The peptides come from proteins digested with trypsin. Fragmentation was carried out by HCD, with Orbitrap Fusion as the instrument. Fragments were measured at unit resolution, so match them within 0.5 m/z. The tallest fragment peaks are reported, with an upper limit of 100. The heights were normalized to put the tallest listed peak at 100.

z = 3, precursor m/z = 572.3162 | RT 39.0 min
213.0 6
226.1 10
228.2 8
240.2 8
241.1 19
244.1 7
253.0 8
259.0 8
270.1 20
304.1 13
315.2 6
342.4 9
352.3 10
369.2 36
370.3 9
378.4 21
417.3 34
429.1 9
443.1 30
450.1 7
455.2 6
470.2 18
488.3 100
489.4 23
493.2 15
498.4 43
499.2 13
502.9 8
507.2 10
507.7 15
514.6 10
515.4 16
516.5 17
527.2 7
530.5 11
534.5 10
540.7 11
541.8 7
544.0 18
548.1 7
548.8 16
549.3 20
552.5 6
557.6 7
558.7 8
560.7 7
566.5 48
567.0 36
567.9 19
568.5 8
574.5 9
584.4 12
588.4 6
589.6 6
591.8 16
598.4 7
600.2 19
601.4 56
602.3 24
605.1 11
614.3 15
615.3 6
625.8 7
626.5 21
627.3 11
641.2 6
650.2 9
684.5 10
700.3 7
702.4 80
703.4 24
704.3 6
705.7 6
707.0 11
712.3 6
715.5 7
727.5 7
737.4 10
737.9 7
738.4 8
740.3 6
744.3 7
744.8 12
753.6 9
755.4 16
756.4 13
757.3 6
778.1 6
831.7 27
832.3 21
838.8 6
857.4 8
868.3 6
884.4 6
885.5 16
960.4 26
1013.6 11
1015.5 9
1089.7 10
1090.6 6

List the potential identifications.
1. LRVEKEEETLALER, probability 99%

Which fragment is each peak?
270.1 -> b2; 304.1 -> y2; 369.2 -> b3; 370.3 -> b3 iso1; 378.4 -> b6 2+; 417.3 -> y3; 443.1 -> b7 2+; 488.3 -> y4; 489.4 -> y4 iso1; 498.4 -> b4; 566.5 -> prec-H2O 3+; 584.4 -> y5-NH3; 601.4 -> y5; 602.3 -> y5 iso1; 614.3 -> b10 2+; 626.5 -> b5; 650.2 -> b11 2+; 702.4 -> y6; 703.4 -> y6 iso1; 737.4 -> b6-H2O; 755.4 -> b6; 831.7 -> y7; 884.4 -> b7; 960.4 -> y8; 1013.6 -> b8; 1089.7 -> y9; 1090.6 -> y9 iso1